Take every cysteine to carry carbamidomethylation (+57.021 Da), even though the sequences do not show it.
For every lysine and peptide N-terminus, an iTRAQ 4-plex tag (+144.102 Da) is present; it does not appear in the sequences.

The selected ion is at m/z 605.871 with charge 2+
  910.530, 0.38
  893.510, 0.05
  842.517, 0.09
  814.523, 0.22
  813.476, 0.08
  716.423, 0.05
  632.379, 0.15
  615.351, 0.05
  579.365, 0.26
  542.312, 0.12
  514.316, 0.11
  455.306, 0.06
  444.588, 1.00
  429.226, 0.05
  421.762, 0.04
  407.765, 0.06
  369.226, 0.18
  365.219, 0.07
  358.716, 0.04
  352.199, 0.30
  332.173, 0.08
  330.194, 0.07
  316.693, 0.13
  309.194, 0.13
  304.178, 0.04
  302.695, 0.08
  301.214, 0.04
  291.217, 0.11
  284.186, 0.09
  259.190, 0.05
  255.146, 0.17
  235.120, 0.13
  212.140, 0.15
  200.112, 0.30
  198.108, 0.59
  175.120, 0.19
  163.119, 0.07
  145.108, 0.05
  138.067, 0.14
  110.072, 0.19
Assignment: RPPHPLPPR (confidence 99%)
Modifications: only the fixed ones
Elemental formula: C53[13C]3H91N18[15N]O11
Theoretical neutral mass: 1209.7216 Da
Matched intensity: 50%
Source protein: Nucleoprotein TPR (TPR, P12270)
Protein positions: 2076-2084
Measured neutral mass: 1209.727 Da
Peak labels:
m/z 175.12: y1
m/z 369.23: y3
m/z 579.37: y5
m/z 716.42: y6
m/z 358.72: y6++
m/z 813.48: y7
m/z 910.53: y8
m/z 301.21: b1
m/z 632.38: b4
m/z 316.69: b4++
m/z 365.22: b5++
m/z 842.52: b6
m/z 421.76: b6++
m/z 255.15: y2-NH3
m/z 352.20: y3-NH3
m/z 893.51: y8-NH3
m/z 615.35: b4-NH3
m/z 814.52: a6
m/z 235.12: internal PH
m/z 332.17: internal PPH
m/z 429.23: internal PPHP
m/z 542.31: internal PPHPL
m/z 110.07: H immonium

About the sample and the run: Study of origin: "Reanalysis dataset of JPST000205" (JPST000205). Sample species: Homo sapiens. The sample: strain: HCT116; material: cells; health: colorectal cancer; itraq mix: metastatic clone (116, 117) vs non-metastatic parent clone (114, 115). Cleavage enzyme: trypsin. The measurements were made on LTQ Orbitrap Velos.